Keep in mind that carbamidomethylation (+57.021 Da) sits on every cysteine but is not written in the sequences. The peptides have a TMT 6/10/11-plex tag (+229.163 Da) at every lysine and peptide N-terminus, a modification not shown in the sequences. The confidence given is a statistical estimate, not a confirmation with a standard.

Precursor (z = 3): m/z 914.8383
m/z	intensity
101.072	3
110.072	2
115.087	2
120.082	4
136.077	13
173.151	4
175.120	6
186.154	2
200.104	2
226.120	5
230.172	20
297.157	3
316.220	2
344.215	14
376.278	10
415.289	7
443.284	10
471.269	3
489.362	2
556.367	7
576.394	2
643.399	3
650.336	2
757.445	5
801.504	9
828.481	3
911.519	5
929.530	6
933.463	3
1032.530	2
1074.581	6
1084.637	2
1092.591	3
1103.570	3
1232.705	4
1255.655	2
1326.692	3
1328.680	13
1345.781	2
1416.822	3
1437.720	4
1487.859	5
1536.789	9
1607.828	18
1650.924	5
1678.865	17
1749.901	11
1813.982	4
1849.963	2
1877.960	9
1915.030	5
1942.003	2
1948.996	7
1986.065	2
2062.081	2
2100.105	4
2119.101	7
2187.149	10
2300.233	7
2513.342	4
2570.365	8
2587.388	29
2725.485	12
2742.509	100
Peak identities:
376.278 → y_1+
489.362 → y_2+
576.394 → y_3+
801.504 → y_5+
1232.705 → y_9+
1345.781 → y_10+
1416.822 → y_11+
1487.859 → y_12+
1650.924 → y_13+
1813.982 → y_14+
1915.030 → y_15+
1986.065 → y_16+
2100.105 → y_17+
2187.149 → y_18+
2300.233 → y_19+
344.215 → b_1+
443.284 → b_2+
556.367 → b_3+
643.399 → b_4+
757.445 → b_5+
828.481 → b_6+
929.530 → b_7+
1092.591 → b_8+
1255.655 → b_9+
1326.692 → b_10+
1942.003 → b_16+
1084.637 → y_8-NH3+
911.519 → b_7-H2O+
1074.581 → b_8-H2O+
316.220 → a_1+
415.289 → a_2+
2742.509 → precursor+
101.072 → imm. Q
136.077 → imm. Y
230.172 → whole tag
Candidate peptides:
1. NVLSNATYYAALMSGRPQSLK (secure)
PTMs: only the fixed ones | Formula: C116[13C]8H202N30[15N]2O35S | Mass error: -0.3 ppm | Matched intensity: 60% | Cleavages seen: 16 of 20 | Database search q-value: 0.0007 | Protein: Lytic transglycosylase domain-containing protein (H16_A0250, Q0KF19) | Protein's organism: Cupriavidus necator | Measured neutral mass: 2741.493 Da | Order taken from the database: M13-R16, P17-Q18

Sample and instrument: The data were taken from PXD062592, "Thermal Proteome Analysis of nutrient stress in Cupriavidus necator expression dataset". Sample species: Cupriavidus necator H16. Conditions of this sample: strain: H16; material: cells. Protein digestion was performed with trypsin. What were the spectra measured on? Q Exactive. Fragments with a clear isotope pattern were recalculated as singly charged ions.